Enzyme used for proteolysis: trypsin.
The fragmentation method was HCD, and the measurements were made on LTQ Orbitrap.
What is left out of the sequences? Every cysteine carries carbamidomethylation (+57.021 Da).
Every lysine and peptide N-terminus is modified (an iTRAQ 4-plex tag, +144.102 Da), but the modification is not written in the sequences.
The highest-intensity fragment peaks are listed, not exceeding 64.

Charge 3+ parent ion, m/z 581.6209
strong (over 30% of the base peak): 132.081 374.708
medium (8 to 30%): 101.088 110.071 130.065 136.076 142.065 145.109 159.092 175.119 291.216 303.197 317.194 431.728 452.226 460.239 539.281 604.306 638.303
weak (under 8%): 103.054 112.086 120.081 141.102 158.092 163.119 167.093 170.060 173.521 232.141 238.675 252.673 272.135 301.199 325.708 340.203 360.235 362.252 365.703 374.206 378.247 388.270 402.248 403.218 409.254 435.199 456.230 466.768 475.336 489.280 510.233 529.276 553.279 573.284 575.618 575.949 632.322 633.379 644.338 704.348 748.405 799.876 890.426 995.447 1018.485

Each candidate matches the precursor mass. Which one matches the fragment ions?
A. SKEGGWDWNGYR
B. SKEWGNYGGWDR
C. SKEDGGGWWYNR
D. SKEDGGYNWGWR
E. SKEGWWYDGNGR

C. Matching the b and y ions to the spectrum gives 5 for A, 5 for B, 14 for C, 11 for D and 5 for E.

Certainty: 99%
Peaks accounted for:
imm(R-NH3): 112.086
imm(Y): 136.076
intact tag: 145.109
y1-NH3: 158.092
imm(W): 159.092
y1: 175.119
b1: 232.141
b2²⁺: 252.673
y2-NH3: 272.135
b3²⁺: 317.194
b4-H2O²⁺: 365.703
b4²⁺: 374.708
internal KE: 402.248
b5²⁺: 403.218
b6²⁺: 431.728
y3-NH3: 435.199
y3: 452.226
b7²⁺: 460.239
b8²⁺: 553.279
parent-H2O³⁺: 575.618
parent-NH3³⁺: 575.949
b3: 633.379
y4: 638.303
b4: 748.405
y8: 995.447